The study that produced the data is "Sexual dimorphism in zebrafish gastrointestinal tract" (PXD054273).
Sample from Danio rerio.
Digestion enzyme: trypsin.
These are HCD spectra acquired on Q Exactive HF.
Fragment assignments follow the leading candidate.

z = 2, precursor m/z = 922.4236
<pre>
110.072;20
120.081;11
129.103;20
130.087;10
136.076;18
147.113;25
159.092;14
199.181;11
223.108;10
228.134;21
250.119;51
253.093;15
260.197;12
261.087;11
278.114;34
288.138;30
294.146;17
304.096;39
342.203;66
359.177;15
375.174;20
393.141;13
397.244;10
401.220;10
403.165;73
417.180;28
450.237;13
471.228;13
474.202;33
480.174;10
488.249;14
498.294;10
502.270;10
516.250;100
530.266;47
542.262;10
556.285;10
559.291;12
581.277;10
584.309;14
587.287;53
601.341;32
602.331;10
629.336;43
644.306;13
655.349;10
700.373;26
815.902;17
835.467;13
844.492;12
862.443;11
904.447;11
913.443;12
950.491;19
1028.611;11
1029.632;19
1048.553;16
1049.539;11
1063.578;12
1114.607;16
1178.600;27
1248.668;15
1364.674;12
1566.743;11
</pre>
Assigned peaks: y1-18 (129.103) | y1-17 (130.087) | Y immonium (136.076) | y1 (147.113) | W immonium (159.092) | a2 (250.119) | y2 (260.197) | b2-17 (261.087) | b2 (278.114) | b3 (393.141) | b4 (480.174) | y7 (835.467) | y8 (950.491) | y9 (1063.578) | y10-64 (1114.607) | y10 (1178.600) | y11 (1364.674) | y13 (1566.743)
Possible peptides:
1) NYDSWDLDSDIM(+15.99)LIK	99%
Calculated mass: 1842.8346 Da
Share of listed intensity explained: 24%
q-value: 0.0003
Protein match: trypsin (prss59.1, F1R894)
Protein positions: 95-109
Organism: Danio rerio
Specificity: one end was not made by the enzyme
Stretches of unproven order: N1-Y2, S9-L13